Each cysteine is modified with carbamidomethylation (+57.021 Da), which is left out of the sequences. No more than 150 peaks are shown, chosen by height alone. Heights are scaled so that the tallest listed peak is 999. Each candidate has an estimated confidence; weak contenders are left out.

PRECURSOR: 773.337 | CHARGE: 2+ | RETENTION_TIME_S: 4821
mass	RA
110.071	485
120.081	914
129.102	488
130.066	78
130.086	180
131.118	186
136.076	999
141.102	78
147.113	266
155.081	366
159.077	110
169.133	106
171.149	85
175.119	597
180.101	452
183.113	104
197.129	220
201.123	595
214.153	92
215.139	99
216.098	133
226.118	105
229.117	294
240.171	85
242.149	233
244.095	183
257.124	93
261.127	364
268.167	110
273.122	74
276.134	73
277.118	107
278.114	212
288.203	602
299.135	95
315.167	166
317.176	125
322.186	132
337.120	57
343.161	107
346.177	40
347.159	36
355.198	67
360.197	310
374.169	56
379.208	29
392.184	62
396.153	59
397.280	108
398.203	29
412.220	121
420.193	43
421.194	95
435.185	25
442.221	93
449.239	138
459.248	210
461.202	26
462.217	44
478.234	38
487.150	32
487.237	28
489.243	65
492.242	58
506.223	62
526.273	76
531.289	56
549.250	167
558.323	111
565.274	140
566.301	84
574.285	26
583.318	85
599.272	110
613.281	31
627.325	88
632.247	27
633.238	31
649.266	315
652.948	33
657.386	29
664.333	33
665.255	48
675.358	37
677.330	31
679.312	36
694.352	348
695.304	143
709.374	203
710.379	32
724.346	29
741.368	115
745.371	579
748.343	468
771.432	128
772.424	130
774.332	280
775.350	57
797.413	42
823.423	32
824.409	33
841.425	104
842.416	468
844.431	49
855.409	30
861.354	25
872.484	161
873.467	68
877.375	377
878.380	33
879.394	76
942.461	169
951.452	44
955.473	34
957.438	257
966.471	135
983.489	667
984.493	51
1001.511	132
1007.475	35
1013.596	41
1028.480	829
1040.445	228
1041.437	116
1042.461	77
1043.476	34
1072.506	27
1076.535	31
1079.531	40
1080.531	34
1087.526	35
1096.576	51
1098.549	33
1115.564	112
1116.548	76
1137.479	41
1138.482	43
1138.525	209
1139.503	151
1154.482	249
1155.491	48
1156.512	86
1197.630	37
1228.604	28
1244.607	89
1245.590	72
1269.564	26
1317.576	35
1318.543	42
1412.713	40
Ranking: {"DLYNYEVCEGQR": "firm, 99%"}
Matched intensity: 23% | Bond coverage: 9 of 11 | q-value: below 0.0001 | Precursor neutral mass: 1544.659 Da
Annotation:
immonium Y	136.08
y1	175.12
a2	201.12
y6	748.34
y7	877.38
y5	649.27
y3	360.20
b2	229.12
y9	1154.48
y8	1040.45
b7-H2O	879.39
y4	489.24
b4	506.22
b3	392.18
b3-H2O	374.17
y9 isotope	1155.49
y9-NH3 isotope	1138.48
y9-NH3	1137.48
y7 isotope	878.38
y5-NH3	632.25
Further peaks fit a co-eluting peptide: LM[+15.9949]VVDQVPVSAEDK, charge 2, m/z 773.39; its peaks: y1 147.11, b2 261.13, y4 462.22, y5 549.25, b5 574.29, y7 745.37, y10 1087.53

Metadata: The analysed material came from Schistosoma mansoni. Conditions of this sample: material: male head; time: adult, 45 days after mouse infection; sex: male. Proteins were subjected to digestion with trypsin.